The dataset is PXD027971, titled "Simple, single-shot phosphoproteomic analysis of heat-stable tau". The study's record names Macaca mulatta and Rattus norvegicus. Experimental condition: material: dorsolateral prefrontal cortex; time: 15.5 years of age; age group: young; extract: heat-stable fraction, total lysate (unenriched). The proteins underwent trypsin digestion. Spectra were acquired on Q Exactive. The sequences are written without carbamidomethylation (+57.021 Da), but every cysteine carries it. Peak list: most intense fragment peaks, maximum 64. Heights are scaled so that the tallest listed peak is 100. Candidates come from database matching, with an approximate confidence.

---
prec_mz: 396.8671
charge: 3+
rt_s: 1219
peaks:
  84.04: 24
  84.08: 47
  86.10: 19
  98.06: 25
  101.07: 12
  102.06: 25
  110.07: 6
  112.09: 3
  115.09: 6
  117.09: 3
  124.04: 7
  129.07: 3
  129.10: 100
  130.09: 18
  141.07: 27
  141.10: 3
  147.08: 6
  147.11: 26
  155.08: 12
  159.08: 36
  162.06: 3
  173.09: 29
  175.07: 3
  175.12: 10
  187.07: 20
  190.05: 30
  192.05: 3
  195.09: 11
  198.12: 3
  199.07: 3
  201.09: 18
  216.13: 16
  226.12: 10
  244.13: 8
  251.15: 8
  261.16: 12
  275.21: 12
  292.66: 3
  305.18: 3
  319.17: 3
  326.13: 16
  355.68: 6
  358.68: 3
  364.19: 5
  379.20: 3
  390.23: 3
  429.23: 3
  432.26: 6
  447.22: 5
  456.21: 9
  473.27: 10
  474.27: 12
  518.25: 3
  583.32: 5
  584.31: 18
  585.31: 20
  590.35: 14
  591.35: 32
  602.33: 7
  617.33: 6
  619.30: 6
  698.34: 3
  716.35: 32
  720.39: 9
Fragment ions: 84.04 immonium E-H2O; 84.08 immonium K-NH3; 102.06 immonium E; 129.10 y_1-H2O; 130.09 y_1-NH3; 147.11 y_1; 159.08 a_2; 187.07 b_2; 244.13 y_2-NH3; 261.16 y_2; 358.68 y_7++; 447.22 y_4; 456.21 b_5-NH3; 518.25 y_5; 619.30 y_6; 698.34 y_7-H2O; 716.35 y_7
Peptide candidates:
1. GEASKPTAADNK - 99%
Mods: none | Precursor error: +1.0 ppm | Explained intensity: 44% | Bonds covered: 7 of 11 | Order not shown by the fragments: G1-E2, A3-K5, A9-D10